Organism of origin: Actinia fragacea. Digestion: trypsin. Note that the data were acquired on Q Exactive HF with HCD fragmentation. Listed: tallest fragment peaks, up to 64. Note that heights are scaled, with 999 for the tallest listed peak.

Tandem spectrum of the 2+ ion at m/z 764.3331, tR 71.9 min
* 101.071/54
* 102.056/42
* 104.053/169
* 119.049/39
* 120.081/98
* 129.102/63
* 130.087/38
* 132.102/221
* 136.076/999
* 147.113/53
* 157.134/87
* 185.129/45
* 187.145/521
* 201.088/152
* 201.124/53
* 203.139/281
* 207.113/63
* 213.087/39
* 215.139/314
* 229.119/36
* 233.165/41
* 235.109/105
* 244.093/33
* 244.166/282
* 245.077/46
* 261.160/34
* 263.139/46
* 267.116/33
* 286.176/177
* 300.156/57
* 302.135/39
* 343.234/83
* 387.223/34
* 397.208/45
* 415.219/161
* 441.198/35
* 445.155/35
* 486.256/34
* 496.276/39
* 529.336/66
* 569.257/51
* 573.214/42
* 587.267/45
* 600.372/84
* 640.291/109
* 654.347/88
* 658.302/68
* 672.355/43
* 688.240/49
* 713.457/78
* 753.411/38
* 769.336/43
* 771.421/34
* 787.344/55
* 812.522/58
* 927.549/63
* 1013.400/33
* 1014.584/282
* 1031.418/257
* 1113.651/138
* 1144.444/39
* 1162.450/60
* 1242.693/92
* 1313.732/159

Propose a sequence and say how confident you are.
ETLDQAEEDMYAL
Confidence: secure, 99%

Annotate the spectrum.
101.071 immonium Q; 102.056 a1+; 104.053 immonium M; 132.102 y1+; 136.076 immonium Y; 185.129 y2-H2O+; 203.139 y2+; 213.087 b2-H2O+; 441.198 b4-H2O+; 445.155 internal-AEED; 569.257 b5-H2O+; 587.267 b5+; 640.291 b6-H2O+; 658.302 b6+; 769.336 b7-H2O+; 787.344 b7+; 1013.400 b9-H2O+; 1031.418 b9+; 1144.444 b10-H2O+; 1162.450 b10+

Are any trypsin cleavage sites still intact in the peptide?
None present.